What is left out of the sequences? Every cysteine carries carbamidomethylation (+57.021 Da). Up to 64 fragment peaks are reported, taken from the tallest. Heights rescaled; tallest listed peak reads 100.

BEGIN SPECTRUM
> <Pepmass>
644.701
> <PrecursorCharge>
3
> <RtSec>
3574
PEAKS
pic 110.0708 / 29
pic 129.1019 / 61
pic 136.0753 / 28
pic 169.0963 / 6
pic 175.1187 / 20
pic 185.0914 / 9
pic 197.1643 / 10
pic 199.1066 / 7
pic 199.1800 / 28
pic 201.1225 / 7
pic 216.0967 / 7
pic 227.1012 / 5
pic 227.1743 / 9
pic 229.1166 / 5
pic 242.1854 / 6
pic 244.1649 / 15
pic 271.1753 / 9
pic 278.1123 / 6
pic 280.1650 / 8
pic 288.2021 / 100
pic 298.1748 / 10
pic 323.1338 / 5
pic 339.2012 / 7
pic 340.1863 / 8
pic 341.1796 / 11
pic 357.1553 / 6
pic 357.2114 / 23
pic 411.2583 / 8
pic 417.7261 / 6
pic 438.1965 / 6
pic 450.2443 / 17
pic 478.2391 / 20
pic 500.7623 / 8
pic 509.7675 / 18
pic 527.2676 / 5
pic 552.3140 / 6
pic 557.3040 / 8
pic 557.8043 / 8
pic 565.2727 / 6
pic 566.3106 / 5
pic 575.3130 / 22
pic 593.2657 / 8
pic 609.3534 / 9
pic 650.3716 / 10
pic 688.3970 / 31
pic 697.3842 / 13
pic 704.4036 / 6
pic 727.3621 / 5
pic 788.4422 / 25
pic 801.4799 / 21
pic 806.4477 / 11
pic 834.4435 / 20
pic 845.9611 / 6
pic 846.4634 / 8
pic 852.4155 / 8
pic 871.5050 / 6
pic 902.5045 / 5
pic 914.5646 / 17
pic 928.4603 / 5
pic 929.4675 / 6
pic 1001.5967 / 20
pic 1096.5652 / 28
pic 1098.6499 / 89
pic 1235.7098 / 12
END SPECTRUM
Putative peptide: KLDPATAHPSLLLTADLR, probability 99%
Mods: none | Formula: C86H146N24O26 | Intensity explained: 71% | Bond coverage: 13 of 17 | Organism: Homo sapiens | Measured neutral mass: 1931.081 Da | Stretches of unproven order: P4-A5, T6-A7, T14-D16
Fragment assignments: 175.1187 = y1; 288.2021 = y2; 575.3130 = y5; 688.3970 = y6; 801.4799 = y7; 914.5646 = y8; 1001.5967 = y9; 1098.6499 = y10; 1235.7098 = y11; 704.4036 = y13²⁺; 788.4422 = y15²⁺; 845.9611 = y16²⁺; 902.5045 = y17²⁺; 242.1854 = b2; 357.2114 = b3; 697.3842 = b7; 834.4435 = b8; 417.7261 = b8²⁺; 509.7675 = b10²⁺; 566.3106 = b11²⁺; 271.1753 = y2-NH3; 557.3040 = y5-H2O; 609.3534 = y11-H2O²⁺; 339.2012 = b3-H2O; 340.1863 = b3-NH3; 500.7623 = b10-H2O²⁺; 806.4477 = a8; 169.0963 = int. PA; 185.0914 = int. PS; 199.1800 = int. LL-CO; 201.1225 = int. SL; 227.1743 = int. LL; 229.1166 = int. LD; 280.1650 = int. PSL-H2O; 298.1748 = int. PSL; 341.1796 = int. PATA; 411.2583 = int. PSLL; 478.2391 = int. PATAH; 110.0708 = immonium H; 846.4634 = y16²⁺ isotope

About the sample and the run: The sample comes from Homo sapiens. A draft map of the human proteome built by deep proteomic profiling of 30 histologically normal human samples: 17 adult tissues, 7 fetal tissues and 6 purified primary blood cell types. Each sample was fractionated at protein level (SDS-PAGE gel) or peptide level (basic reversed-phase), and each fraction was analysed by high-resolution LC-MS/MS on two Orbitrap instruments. Experimental condition: clinical group: histologically normal; time: adult; material: platelets; extract: SDS-PAGE gel protein fractionation; method: gel fractionation, LTQ Orbitrap Elite; fraction: 19. Which fragmentation method? HCD.